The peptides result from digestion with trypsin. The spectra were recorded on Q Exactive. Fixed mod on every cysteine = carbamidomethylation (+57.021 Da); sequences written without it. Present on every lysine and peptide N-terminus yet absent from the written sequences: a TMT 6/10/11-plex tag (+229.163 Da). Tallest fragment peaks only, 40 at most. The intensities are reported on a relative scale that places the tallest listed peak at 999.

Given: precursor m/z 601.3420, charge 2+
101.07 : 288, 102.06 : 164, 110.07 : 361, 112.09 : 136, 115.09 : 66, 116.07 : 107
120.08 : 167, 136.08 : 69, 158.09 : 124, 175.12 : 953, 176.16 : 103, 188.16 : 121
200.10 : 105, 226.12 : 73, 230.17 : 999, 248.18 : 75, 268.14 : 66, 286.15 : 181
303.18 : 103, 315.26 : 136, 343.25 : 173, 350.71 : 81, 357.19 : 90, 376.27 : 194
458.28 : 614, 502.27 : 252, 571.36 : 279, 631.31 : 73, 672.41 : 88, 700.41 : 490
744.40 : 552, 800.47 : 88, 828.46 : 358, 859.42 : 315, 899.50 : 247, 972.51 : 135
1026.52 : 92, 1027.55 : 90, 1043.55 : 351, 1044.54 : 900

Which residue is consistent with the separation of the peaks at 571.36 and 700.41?
Gap of 129.05 observed, consistent with residue mass 129.04 for glutamate (E).

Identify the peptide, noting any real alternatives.
LDLEQAQR 0.99

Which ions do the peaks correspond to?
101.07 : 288 Imm-Q, 102.06 : 164 Imm-E, 110.07 : 361 unassigned, 112.09 : 136 Imm-R-NH3, 115.09 : 66 unassigned, 116.07 : 107 unassigned
120.08 : 167 unassigned, 136.08 : 69 unassigned, 158.09 : 124 y1-NH3, 175.12 : 953 y1, 176.16 : 103 unassigned, 188.16 : 121 unassigned
200.10 : 105 internal QA, 226.12 : 73 unassigned, 230.17 : 999 tag ion, 248.18 : 75 unassigned, 268.14 : 66 unassigned, 286.15 : 181 y2-NH3
303.18 : 103 y2, 315.26 : 136 a1, 343.25 : 173 b1, 350.71 : 81 unassigned, 357.19 : 90 y3-NH3, 376.27 : 194 unassigned
458.28 : 614 b2, 502.27 : 252 y4, 571.36 : 279 b3, 631.31 : 73 y5, 672.41 : 88 a4, 700.41 : 490 b4
744.40 : 552 y6, 800.47 : 88 a5, 828.46 : 358 b5, 859.42 : 315 y7, 899.50 : 247 b6, 972.51 : 135 unassigned
1026.52 : 92 unassigned, 1027.55 : 90 unassigned, 1043.55 : 351 unassigned, 1044.54 : 900 unassigned

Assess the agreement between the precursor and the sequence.
m/z calculated: 601.3405. Resulting error: +2.4 ppm.